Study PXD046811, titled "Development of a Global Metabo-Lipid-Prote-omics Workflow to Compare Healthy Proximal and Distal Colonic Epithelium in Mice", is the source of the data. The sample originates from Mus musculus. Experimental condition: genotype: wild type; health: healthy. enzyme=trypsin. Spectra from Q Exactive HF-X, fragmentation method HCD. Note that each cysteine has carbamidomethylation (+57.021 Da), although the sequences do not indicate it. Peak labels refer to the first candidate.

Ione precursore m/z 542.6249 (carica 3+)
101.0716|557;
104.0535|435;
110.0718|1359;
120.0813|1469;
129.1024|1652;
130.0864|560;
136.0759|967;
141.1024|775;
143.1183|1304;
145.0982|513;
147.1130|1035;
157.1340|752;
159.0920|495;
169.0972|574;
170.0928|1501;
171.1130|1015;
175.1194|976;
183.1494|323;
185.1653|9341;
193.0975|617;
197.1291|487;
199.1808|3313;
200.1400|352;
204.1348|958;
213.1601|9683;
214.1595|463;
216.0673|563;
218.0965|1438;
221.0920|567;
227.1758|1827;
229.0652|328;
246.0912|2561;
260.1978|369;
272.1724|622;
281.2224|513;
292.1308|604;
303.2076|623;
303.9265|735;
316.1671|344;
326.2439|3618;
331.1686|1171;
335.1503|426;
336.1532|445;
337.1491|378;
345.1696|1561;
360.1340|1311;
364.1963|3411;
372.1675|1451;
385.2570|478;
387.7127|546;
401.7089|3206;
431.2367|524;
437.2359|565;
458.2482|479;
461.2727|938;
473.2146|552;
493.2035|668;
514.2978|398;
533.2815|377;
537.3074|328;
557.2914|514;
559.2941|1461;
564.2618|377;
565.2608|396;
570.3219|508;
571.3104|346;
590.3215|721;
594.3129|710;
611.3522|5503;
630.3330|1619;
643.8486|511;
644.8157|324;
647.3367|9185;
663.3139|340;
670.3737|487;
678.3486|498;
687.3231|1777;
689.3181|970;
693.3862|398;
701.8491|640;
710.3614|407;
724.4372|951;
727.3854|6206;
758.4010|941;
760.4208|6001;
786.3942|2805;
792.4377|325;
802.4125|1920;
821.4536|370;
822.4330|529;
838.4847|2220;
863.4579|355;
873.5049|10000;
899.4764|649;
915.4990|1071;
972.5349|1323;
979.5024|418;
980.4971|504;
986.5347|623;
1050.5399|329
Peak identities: 175.1194: y1; 431.2367: y3; 559.2941: y4; 630.3330: y5; 727.3854: y6; 364.1963: y6++; 372.1675: b3; 687.3231: b6; 786.3942: b7; 899.4764: b8; 710.3614: y6-NH3; 758.4010: a7; 101.0716: imm. Q; 110.0718: imm. H; 120.0813: imm. F
Candidate: SFHPFAVLPAQQQR, 99%
Chemical formula: C75H112N22O19
Precursor error: +3.4 ppm
Bond coverage: 8 of 13
Source protein: Gasdermin-E (Gsdme, Q9Z2D3)
Residues: 295-308
Stretches of unproven order: S1-H3, P4-A6